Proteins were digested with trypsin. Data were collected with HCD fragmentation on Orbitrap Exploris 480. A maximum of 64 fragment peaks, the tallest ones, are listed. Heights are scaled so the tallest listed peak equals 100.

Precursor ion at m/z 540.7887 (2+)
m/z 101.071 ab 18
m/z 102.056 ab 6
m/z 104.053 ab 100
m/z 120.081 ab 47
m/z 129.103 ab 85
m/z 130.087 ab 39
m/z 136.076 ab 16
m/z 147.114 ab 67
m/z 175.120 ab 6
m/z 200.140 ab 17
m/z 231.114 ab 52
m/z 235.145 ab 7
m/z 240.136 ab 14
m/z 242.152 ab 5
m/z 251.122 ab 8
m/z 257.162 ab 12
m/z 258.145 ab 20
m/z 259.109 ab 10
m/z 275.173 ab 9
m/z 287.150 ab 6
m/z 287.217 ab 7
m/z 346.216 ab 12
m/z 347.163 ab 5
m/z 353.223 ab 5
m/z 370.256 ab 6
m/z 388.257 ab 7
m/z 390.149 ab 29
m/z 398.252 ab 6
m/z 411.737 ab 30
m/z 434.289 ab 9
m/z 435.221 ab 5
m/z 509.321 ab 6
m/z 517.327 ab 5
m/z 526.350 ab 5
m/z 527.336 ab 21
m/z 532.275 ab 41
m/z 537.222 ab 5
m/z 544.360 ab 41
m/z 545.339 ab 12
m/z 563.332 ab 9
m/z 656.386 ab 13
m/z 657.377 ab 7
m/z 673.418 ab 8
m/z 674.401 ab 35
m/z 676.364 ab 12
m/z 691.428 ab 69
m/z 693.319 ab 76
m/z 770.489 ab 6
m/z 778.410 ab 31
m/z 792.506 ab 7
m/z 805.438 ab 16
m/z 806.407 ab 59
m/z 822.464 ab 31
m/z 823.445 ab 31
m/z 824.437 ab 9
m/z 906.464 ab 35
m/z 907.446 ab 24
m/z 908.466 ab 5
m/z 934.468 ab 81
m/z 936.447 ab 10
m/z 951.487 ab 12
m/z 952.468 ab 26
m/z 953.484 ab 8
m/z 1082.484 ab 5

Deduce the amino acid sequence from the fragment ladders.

Given a precursor m/z of 540.7887 and a charge of 2+, the neutral mass equals 1079.563 Da.

Reading from the C-terminal end, the y series starts at water plus a proton (19.018):
y1 147.114: +128.096 = K
y2 275.173: +128.059 = Q
y3 388.257: +113.084 = L/I
y4 544.360: +156.103 = R
y5 691.428: +147.068 = F
y6 822.464: +131.036 = M
From: last y ion; to: whole peptide (MH+); difference: 258.11 = an unread stretch

b ladder (N-terminus first), start = proton (1.007):
b2 259.109: +258.102 = perhaps E + E
b3 390.149: +131.040 = M
b4 537.222: +147.073 = F
b5 693.319: +156.097 = R
b6 806.407: +113.088 = L/I
b7 934.468: +128.061 = Q
Spacing between the final b ion and MH+ minus water: 128.09 = K

Partial sequence: [gap 258.102]MFRLQK. I and L are not distinguished.

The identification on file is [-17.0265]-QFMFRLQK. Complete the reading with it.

- [-17.0265]-QF: calculated 258.100, observed 258.102
Its calculated mass is 1079.559 Da, and the precursor gives 1079.563.

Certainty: secure, 99%
Peak annotations: Imm-Q = 101.071; Imm-M = 104.053; Imm-F = 120.081; y1-H2O = 129.103; y1-NH3 = 130.087; y1 = 147.114; a2 = 231.114; internal LQ = 242.152; y2-H2O = 257.162; y2-NH3 = 258.145; b2 = 259.109; y2 = 275.173; y5^2+ = 346.216; b5^2+ = 347.163; y3 = 388.257; b3 = 390.149; internal RLQ = 398.252; y6^2+ = 411.737; internal MFR = 435.221; y4-H2O = 526.350; y4-NH3 = 527.336; p-NH3^2+ = 532.275; b4 = 537.222; y4 = 544.360; y5-NH3 = 674.401; y5 = 691.428; b5 = 693.319; a6 = 778.410; y6-NH3 = 805.438; b6 = 806.407; y6 = 822.464; a7 = 906.464; b7 = 934.468